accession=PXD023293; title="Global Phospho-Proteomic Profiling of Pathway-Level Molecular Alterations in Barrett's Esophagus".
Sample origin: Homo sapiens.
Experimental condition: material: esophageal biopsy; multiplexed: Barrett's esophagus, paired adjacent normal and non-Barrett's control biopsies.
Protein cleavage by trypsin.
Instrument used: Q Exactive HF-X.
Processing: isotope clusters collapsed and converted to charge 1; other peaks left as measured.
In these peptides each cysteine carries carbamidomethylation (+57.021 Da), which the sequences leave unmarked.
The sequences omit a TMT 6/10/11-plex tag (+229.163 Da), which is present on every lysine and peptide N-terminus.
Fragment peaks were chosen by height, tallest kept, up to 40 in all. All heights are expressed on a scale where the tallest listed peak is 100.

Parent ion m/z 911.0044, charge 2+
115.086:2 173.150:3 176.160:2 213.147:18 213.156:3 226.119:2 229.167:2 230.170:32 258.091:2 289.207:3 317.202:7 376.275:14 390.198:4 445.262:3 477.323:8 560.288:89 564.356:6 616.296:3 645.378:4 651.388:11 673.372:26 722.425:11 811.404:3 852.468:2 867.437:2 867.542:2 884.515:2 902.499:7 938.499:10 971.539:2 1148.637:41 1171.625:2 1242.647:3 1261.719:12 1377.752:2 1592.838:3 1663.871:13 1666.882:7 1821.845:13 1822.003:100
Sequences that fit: {"SQDIPLSEASSTK": "99%"}
Chemical formula: C72[13C]8H135N17[15N]2O28; Calculated mass: 1819.9933 Da; Matched intensity: 59%; Backbone bonds with an ion: 10 of 12; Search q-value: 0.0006; Protein match: Dual oxidase maturation factor 1 (DUOXA1, Q1HG43); Protein positions: 316-328; Taxon: Homo sapiens; Order taken from the database: P5-L6, S7-E8
Fragment annotation:
mz,ion
230.170,intact tag
289.207,a1
317.202,b1
376.275,y1
445.262,b2
477.323,y2
560.288,b3
564.356,y3
645.378,a4
651.388,y4
673.372,b4
722.425,y5
902.499,precursor-NH3++
938.499,y7
1148.637,y9
1261.719,y10